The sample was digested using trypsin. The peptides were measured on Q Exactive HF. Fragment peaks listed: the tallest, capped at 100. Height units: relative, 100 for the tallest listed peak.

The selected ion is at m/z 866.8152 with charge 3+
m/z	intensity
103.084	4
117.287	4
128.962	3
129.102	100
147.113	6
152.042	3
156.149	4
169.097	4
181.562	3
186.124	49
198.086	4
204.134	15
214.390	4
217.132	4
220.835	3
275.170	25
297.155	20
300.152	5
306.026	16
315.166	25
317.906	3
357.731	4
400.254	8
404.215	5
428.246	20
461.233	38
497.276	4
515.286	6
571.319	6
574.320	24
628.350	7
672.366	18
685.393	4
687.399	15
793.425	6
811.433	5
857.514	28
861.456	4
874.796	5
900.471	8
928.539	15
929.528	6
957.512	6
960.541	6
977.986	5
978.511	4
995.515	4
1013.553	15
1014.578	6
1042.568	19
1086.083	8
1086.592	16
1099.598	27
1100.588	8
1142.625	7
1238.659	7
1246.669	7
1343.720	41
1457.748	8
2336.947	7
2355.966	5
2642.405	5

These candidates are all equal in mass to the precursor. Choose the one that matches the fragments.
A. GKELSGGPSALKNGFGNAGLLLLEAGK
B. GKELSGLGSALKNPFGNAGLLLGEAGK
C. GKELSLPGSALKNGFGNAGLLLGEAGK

It is B, GKELSGLGSALKNPFGNAGLLLGEAGK. How many b and y ions match? 11 for A, 27 for B and 18 for C.

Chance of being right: 99%
Fragment matches: 129.10 [y1-H2O], 186.12 [b2], 1343.72 [y14], 461.23 [y5], 857.51 [y9], 1099.60 [y12], 315.17 [b3], 275.17 [y3], 574.32 [y6], 297.16 [b3-H2O], 428.25 [b4], 1042.57 [y22++], 672.37 [y14++], 1086.59 [y23++ M+1], 204.13 [y2], 687.40 [y7], 928.54 [y10], 1013.55 [b11], 1086.08 [y23++], 400.25 [a4], 900.47 [b10], 1457.75 [y15], 1246.67 [y13], 628.35 [b13++], 1142.63 [y24++], 1238.66 [b13-NH3], 515.29 [b5], 571.32 [b12++], 793.43 [y16++], 147.11 [y1], 957.51 [y20++], 811.43 [b9-H2O], 300.15 [internal LGE], 404.22 [y4], 685.39 [b7], 169.10 [b2-NH3], 497.28 [b5-H2O]